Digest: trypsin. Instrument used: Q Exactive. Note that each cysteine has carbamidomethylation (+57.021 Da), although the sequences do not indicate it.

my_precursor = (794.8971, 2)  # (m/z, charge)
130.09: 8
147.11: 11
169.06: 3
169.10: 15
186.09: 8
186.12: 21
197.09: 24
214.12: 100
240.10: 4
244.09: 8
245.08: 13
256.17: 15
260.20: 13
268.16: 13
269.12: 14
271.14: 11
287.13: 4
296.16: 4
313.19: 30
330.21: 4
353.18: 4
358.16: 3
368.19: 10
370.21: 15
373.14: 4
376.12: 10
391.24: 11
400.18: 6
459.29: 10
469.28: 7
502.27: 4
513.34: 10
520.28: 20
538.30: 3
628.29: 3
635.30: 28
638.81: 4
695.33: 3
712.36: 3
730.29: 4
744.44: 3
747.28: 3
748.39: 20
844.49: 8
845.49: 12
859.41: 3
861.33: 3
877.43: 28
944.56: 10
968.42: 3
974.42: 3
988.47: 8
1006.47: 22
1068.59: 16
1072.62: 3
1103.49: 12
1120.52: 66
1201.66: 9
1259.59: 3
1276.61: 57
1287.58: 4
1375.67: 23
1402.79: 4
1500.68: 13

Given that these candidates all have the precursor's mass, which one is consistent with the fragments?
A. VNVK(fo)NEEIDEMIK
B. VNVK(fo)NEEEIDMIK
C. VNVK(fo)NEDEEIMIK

Option A. Compare the matched b and y ions: 16 for A, 14 for B and 13 for C.

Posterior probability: 0.90
Explained peaks:
130.09 y1-NH3
147.11 y1
186.12 a2
197.09 b2-NH3
214.12 b2
244.09 NE internal
245.08 DE internal
256.17 VK(fo) internal
260.20 y2
271.14 K(fo)N internal
296.16 b3-NH3
313.19 b3
358.16 EID internal
370.21 NVK(fo) internal
373.14 NEE internal
376.12 DEM internal
391.24 y3
400.18 K(fo)NE internal
469.28 b4
502.27 y4-H2O
520.28 y4
635.30 y5
638.81 y10^2+
695.33 b6-NH3
712.36 b6
748.39 y6
859.41 y7-H2O
877.43 y7
988.47 y8-H2O
1006.47 y8
1103.49 y9-NH3
1120.52 y9
1259.59 y10-NH3
1276.61 y10
1375.67 y11